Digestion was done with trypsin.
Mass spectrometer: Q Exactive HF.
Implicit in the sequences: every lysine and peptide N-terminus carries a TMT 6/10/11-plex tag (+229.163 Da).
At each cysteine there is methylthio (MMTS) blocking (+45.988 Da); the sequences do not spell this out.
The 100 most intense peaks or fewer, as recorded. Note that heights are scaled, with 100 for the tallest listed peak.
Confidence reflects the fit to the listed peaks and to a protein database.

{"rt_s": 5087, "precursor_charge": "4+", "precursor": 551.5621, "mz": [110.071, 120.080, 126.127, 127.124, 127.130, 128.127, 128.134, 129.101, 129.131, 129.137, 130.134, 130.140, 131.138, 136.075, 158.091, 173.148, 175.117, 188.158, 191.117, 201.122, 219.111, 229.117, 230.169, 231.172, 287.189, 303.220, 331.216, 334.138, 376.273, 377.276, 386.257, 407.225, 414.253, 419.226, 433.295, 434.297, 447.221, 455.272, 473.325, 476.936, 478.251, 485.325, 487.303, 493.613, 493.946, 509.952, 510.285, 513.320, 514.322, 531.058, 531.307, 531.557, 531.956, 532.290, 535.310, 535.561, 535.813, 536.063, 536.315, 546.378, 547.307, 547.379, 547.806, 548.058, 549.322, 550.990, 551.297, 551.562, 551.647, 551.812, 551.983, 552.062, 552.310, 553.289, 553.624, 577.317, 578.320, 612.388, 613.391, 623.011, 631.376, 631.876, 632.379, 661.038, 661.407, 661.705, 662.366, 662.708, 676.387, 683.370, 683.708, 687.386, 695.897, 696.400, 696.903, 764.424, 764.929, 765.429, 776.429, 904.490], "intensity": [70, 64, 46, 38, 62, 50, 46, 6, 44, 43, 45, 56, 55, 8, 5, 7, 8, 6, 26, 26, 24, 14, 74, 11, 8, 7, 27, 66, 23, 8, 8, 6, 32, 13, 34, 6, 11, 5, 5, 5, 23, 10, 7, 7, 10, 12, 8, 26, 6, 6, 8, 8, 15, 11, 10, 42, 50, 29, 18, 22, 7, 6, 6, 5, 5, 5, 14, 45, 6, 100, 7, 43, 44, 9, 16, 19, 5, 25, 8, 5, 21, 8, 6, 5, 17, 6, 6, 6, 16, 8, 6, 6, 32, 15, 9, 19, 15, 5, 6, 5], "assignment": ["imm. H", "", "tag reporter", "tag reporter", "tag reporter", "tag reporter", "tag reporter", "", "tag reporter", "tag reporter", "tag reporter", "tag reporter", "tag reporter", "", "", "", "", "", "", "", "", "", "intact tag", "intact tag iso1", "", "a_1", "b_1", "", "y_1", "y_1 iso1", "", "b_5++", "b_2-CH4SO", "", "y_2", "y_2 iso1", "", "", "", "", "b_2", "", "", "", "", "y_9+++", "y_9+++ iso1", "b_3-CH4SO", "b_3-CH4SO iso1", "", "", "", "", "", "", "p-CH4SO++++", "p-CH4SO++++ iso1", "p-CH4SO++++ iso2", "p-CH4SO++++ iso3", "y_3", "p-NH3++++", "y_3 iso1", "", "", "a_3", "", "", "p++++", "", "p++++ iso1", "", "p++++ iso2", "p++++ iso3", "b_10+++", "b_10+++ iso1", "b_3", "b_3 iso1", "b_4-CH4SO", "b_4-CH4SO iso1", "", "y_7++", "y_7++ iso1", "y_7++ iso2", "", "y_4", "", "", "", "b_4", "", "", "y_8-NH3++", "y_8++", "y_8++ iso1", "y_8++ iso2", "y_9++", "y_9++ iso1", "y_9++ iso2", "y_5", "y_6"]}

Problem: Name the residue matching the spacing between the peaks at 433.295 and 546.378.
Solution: Gap of 113.083 observed, consistent with residue mass 113.084 for leucine or isoleucine (L/I).

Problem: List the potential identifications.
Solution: TM[+15.9949]VVHEKQDDLGK 99%

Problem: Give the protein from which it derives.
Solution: Superoxide dismutase [Cu-Zn] (Sod1, P08228, Mus musculus), residues 117 to 129; it is shared, with other genes numbering 2.

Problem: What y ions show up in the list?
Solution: y1, y2, y3, y4, y5, y6, y7, y8 and y9.